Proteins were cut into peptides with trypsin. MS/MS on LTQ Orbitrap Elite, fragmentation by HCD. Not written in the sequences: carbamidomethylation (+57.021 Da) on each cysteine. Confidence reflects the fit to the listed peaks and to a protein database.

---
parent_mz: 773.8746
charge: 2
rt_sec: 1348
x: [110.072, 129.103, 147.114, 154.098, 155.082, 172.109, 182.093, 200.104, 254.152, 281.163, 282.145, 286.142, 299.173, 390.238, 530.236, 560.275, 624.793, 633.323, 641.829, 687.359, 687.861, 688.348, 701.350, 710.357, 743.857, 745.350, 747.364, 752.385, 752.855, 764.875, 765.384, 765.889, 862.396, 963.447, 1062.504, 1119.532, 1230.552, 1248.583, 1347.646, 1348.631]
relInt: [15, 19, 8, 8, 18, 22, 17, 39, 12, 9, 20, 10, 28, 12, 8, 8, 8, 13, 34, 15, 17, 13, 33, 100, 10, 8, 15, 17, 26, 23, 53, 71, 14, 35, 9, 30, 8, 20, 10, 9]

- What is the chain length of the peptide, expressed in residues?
  The peptide is 14 residues long.

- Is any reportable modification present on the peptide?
  No, none to report.

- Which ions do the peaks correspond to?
  147.114: y1 +K, 390.238: y3 +KD, 633.323: y5 +QD, 747.364: y6 +N, 862.396: y7 +D, 963.447: y8 +T, 1062.504: y9 +V, 1119.532: y10 +G, 560.275: y10++, 1248.583: y11 +E, 624.793: y11++, 1347.646: y12 +V, 200.104: b2 +QA, 299.173: b3 +V, 129.103: y1-H2O, 1230.552: y11-H2O, 182.093: b2-H2O, 281.163: b3-H2O, 282.145: b3-NH3, 172.109: a2, 764.875: p-H2O++, 286.142: internal VEG

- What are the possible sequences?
  1) QAVEGVTDNQDKDK (0.99)

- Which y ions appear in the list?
  y1, y3, y5, y6, y7, y8, y9, y10, y11 and y12.

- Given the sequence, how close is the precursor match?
  +4.9 ppm, based on a calculated m/z of 773.8708.

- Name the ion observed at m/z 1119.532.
  The annotation at m/z 1119.532 is y10, which stands for the last 10 residues (GVTDNQDKDK), charge 1+.

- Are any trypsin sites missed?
  1 missed: after K12.